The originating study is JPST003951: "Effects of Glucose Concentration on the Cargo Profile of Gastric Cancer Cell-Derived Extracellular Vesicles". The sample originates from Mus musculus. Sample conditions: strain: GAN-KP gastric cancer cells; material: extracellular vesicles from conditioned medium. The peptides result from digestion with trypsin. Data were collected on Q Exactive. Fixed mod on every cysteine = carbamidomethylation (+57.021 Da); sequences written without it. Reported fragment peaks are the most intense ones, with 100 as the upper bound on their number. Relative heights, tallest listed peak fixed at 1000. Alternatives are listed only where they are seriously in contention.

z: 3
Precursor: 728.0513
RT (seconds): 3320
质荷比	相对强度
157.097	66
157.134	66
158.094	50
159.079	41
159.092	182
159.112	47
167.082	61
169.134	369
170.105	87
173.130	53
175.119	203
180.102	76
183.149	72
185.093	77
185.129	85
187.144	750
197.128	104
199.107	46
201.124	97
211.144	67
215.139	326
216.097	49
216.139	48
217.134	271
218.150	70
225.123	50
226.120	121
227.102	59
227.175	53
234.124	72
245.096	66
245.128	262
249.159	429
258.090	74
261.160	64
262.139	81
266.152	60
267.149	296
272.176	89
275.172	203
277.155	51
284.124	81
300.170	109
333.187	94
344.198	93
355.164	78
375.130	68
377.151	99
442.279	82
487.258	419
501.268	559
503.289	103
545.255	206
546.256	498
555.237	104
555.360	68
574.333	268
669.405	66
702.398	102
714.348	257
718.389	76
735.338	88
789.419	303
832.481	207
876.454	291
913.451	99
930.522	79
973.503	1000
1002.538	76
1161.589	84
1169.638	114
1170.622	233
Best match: LWPFVSDPAPVPSSQAAVSAR (firm)
Error: +4.7 ppm | Backbone bonds with an ion: 10 of 20 | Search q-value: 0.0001 | Observed mass: 2181.132 Da | Residues whose order the peaks leave open: L1-W2, P3-A9, P10-V11, A17-V18, S19-A20
Interpreted peaks:
y(1)	175.119
y(3)	333.187
y(5)	503.289
y(6)	574.333
y(7)	702.398
y(8)	789.419
y(9)	876.454
y(10)	973.503
y(10)^2	487.258
y(12)	1169.638
b(2)	300.170
y(1)-17	158.094
a(2)	272.176
internal PAP	266.152
internal DPA	284.124
internal PFV	344.198
internal PFVSD	546.256
imm(W)	159.092